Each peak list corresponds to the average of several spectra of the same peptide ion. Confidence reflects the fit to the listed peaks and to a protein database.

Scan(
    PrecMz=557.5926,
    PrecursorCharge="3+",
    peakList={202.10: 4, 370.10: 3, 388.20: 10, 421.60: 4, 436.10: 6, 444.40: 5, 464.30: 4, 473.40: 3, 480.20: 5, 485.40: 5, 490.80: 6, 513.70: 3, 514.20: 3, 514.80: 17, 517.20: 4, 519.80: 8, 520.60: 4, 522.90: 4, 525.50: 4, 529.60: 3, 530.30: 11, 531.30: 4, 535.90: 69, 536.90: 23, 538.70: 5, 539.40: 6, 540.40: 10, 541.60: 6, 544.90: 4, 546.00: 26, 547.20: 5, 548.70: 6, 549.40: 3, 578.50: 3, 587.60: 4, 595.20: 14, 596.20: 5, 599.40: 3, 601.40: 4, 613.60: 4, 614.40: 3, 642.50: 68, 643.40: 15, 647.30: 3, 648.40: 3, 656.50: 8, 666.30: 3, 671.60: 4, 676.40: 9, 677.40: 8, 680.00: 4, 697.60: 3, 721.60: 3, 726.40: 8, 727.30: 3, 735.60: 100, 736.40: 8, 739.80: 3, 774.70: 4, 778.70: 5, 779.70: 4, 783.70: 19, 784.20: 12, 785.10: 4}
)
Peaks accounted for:
202.10 b2
388.20 b3
519.80 y13 3+
595.20 y5
642.50 y11 2+
735.60 y12 2+
Assignment: NSWGKEWGMDGYIK
Match confidence: 99%
Close rivals: none close
Calculated mass: 1669.7559 Da
Bond coverage: 4 of 13
Protein match: Procathepsin L (Ctsl, P07154)
Species: Rattus norvegicus
Stretches of unproven order: G4-M9, D10-K14

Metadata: The material is from Rattus norvegicus. Fragmentation used: CID. Fragment m/z values are accurate only to about 0.5.